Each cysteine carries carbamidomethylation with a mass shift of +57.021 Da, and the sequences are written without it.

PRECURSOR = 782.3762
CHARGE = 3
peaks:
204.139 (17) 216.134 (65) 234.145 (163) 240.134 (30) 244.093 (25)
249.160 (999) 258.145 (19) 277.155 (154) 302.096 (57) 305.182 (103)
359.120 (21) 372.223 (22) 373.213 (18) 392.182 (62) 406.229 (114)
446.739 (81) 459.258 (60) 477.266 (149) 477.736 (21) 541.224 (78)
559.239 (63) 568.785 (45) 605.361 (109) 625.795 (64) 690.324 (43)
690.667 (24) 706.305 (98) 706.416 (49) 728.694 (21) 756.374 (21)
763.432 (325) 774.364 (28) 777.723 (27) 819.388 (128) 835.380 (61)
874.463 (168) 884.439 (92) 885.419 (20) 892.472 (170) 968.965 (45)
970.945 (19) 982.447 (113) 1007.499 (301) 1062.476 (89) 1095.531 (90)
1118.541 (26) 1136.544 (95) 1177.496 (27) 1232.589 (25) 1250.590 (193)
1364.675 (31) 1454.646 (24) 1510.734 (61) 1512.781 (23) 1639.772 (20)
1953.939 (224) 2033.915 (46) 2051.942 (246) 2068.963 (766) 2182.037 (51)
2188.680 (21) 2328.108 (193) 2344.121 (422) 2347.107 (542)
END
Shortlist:
#1 YIDGEKEFLNEDEGTKATASK 0.99
Modifications: none | Molecular formula: C101H157N25O39 | Theoretical neutral mass: 2344.1071 Da | Intensity explained: 73% | Backbone bonds with an ion: 18 of 20 | Precursor neutral mass: 2344.107 Da
Fragment annotation:
y(2)-H2O+	216.134
y(2)+	234.145
internal EK-H2O	240.134
internal NE	244.093
a(2)+	249.160
internal EK	258.145
b(2)+	277.155
internal DGE	302.096
y(3)+	305.182
internal NED	359.120
internal KATA	372.223
y(8)-H2O++	373.213
b(3)+	392.182
y(4)+	406.229
y(9)++	446.739
y(5)-H2O+	459.258
y(5)+	477.266
y(6)+	605.361
y(12)++	625.795
y(19)+++	690.324
y(7)+	706.416
y(8)+	763.432
b(7)+	835.380
y(9)-H2O+	874.463
y(16)++	884.439
y(9)+	892.472
y(18)-NH3++	968.965
b(8)+	982.447
y(10)+	1007.499
b(9)+	1095.531
y(11)-H2O+	1118.541
y(11)+	1136.544
y(12)+	1250.590
y(14)+	1510.734
y(15)+	1639.772
y(18)+	1953.939
y(19)-NH3+	2051.942
y(19)+	2068.963
y(20)+	2182.037

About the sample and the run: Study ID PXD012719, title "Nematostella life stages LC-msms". The material is from Nematostella vectensis. The peptides come from proteins digested with trypsin. MS/MS acquired on Q Exactive. The peak lists were processed by MaxQuant, which moves fragments of known charge to their 1+ m/z.